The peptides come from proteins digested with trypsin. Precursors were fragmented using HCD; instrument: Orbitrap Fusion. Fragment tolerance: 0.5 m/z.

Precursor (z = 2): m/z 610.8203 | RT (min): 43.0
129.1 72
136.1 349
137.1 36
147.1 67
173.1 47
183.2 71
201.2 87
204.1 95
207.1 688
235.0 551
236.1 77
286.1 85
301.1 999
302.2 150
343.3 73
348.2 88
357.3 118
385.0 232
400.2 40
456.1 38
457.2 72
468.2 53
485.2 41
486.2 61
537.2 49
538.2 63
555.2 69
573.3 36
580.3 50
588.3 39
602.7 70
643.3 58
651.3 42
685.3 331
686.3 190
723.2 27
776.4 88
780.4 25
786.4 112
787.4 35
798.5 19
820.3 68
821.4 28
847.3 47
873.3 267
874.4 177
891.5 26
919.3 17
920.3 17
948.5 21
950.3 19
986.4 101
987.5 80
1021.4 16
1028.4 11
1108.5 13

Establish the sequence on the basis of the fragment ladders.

Precursor m/z 610.8203 at 2+ works out to 1219.626 Da neutral mass.

In the y series, reading runs from the C-terminus and begins at water plus a proton (19.018):
y1 147.1: +128.1 = K/Q
y2 204.1: +57.0 = G
y3 301.1: +97.0 = P
y4 400.2: +99.1 = V
y5 457.2: +57.0 = G
y6 588.3: +131.1 = M
y7 685.3: +97.0 = P
y8 786.4: +101.1 = T
y9 873.3: +86.9 = S
y10 986.4: +113.1 = L/I
Subtract the last y ion from the whole peptide (MH+): 234.2 = a stretch of undetermined residues

b ions, from the N-terminus, starting at a proton (1.007):
b(n) 235.0: +234.0 = a stretch of undetermined residues
b(n) 348.2: +113.2 = L/I
b(n) 920.3: +572.1 = a stretch of undetermined residues
MH+ - H2O - last b ion: 282.3 = a stretch of undetermined residues

These steps get as far as [234.0 Da]LSTPMGVPG(K/Q), leaving the gaps open. Any L could be I.

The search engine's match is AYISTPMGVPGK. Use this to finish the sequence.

234.0: AY, 234.100 by calculation
Its calculated mass is 1219.627 Da, and the precursor gives 1219.626.

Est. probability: 0.99
Assignments:
- 147.1: y1+
- 204.1: y2+
- 301.1: y3+
- 400.2: y4+
- 457.2: y5+
- 588.3: y6+
- 685.3: y7+
- 343.3: y7++
- 786.4: y8+
- 873.3: y9+
- 986.4: y10+
- 235.0: b2+
- 348.2: b3+
- 920.3: b9+
- 129.1: y1-H2O+
- 207.1: a2+
- 136.1: Y immonium
- 686.3: y7+ iso1
- 787.4: y8+ iso1
- 874.4: y9+ iso1
- 987.5: y10+ iso1